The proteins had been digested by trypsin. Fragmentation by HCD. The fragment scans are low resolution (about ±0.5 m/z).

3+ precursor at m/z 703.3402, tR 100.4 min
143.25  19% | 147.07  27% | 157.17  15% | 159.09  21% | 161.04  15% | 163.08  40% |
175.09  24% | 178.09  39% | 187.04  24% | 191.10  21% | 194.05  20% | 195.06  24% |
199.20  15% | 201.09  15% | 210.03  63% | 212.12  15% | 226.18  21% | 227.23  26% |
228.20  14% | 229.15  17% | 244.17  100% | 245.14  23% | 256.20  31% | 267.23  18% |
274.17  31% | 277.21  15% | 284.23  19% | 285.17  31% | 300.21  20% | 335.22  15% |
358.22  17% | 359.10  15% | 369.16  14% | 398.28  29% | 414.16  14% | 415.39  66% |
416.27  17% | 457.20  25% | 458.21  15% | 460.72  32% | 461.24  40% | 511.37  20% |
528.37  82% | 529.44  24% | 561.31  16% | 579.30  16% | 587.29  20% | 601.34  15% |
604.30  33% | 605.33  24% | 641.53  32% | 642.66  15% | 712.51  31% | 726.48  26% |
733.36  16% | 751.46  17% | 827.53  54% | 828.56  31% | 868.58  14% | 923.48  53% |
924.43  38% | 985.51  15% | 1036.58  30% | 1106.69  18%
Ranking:
1. [+43.0058]-FFEHFGDLSSADAILGNPK, 80%
Observed mass: 2106.999 Da
Peak assignments:
y2: 244.17
y5: 528.37
y4: 415.39
y8: 827.53
b7: 923.48
a1: 163.08
b7 iso1: 924.43
b4: 604.30
y6 or b11++: 641.53
y8 iso1: 828.56
y7: 712.51
b8: 1036.58
y4-NH3: 398.28
y1: 147.07
y2-NH3: 227.23
y5 iso1: 529.44
y2-H2O: 226.18
b1: 191.10
y5-NH3: 511.37
y4 iso1: 416.27
b5: 751.46
y3: 358.22
b5-H2O: 733.36
y10: 985.51